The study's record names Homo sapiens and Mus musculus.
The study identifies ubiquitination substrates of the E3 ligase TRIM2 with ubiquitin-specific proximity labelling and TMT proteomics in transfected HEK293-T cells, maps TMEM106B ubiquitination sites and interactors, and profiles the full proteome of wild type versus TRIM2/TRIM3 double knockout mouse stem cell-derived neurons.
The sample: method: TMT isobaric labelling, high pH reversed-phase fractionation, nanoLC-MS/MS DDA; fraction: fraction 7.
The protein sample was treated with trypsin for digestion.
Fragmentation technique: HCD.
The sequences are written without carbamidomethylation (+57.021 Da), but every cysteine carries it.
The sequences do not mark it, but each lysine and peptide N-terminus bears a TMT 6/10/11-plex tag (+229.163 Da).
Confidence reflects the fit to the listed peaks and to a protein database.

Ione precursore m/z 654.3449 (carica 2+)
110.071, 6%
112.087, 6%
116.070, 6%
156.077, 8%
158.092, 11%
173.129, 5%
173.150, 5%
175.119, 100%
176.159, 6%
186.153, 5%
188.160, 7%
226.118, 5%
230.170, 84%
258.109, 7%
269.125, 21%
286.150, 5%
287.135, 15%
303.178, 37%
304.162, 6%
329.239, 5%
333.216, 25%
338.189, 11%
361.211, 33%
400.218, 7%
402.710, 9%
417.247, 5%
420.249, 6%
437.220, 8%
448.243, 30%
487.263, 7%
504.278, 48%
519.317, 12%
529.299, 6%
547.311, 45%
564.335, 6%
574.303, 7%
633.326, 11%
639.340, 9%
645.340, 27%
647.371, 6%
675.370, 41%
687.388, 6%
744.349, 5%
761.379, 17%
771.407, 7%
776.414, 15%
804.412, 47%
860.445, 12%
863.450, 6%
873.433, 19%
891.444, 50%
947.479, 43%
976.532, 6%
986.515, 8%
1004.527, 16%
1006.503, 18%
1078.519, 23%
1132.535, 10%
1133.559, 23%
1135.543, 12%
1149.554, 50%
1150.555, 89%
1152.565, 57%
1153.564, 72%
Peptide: MSVQESLER - very strong
PTMs: only the fixed ones; Calculated mass: 1306.6754 Da; Error: -0.1 ppm; Explained intensity: 59%; Peptide ends: one end was not made by the enzyme
Explained peaks: y_1 (175.119); cleaved tag (230.170); b_6 (891.444); y_4 (504.278); b_5 (804.412); b_3 (547.311); y_8 (947.479); b_4 (675.370); b_1 (361.211); b_2 (448.243); p-H2O^2 (645.340); a_1 (333.216); b_6-H2O (873.433); y_6 (761.379); b_7 (1004.527); y_2-NH3 (287.135); a_5 (776.414); y_7 (860.445); a_3 (519.317); y_1-NH3 (158.092); y_5 (633.326); b_7-H2O (986.515); y_3-NH3 (400.218); internal-QE (258.109); a_2 (420.249); a_6 (863.450); immonium R-NH3 (112.087); a_7 (976.532); y_2 (304.162); b_3-H2O (529.299); a_4 (647.371); y_3 (417.247); y_6-NH3 (744.349); y_2-H2O (286.150)